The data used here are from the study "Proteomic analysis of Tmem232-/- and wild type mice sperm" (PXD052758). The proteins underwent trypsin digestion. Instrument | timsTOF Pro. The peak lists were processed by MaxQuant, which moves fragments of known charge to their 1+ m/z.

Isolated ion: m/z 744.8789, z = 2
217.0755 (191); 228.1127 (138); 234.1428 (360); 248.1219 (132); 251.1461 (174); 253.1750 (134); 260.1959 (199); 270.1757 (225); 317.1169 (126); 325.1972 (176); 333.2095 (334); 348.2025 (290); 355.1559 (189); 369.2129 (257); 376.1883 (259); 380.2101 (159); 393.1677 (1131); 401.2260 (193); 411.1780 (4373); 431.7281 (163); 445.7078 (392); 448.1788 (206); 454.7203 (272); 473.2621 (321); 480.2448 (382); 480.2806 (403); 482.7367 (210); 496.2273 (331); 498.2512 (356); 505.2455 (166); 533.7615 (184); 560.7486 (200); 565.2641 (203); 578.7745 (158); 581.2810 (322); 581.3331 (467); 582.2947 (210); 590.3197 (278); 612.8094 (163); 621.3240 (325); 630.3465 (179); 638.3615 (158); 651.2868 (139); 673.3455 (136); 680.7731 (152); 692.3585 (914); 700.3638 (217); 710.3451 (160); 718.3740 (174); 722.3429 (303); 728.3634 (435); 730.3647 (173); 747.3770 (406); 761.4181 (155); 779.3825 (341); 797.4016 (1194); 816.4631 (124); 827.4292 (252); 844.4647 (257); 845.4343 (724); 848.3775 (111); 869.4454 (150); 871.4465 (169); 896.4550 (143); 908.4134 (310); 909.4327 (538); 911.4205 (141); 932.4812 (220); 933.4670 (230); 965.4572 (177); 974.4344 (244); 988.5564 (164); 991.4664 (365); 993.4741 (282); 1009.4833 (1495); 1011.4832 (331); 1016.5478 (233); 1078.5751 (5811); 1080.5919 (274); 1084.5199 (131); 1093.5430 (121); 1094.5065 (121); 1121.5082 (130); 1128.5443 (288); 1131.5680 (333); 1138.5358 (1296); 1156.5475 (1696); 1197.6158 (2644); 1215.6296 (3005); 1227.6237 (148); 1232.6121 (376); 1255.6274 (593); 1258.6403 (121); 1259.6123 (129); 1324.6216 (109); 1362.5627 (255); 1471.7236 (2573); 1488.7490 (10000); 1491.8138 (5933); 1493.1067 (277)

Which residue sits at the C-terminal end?
Lysine (K).

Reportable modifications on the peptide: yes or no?
Yes. Modification(s): carbamidomethylation on C1.

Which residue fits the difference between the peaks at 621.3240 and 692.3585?
The residue mass of alanine (A) is 71.0371, which matches the gap of 71.0345.

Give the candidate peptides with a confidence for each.
#1 C(cam)LHPLASETFVSK | 99%

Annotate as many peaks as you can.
{"234.1428": "y2", "333.2095": "y3", "348.2025": "int LHP", "369.2129": "int PLAS", "393.1677": "b3-H2O", "411.1780": "b3", "445.7078": "b8-H2O++", "454.7203": "b8++", "480.2806": "y4", "496.2273": "b9-H2O++", "498.2512": "int PLASE", "505.2455": "b9++", "578.7745": "b10++", "581.3331": "y5", "621.3240": "b5", "692.3585": "b6", "779.3825": "b7", "797.4016": "y7", "908.4134": "b8", "991.4664": "b9-H2O", "1009.4833": "b9", "1078.5751": "y10", "1128.5443": "a10", "1138.5358": "b10-H2O", "1156.5475": "b10", "1197.6158": "y11-H2O", "1215.6296": "y11", "1227.6237": "a11", "1255.6274": "b11", "1324.6216": "b12-H2O", "1488.7490": "prec"}

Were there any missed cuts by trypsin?
No.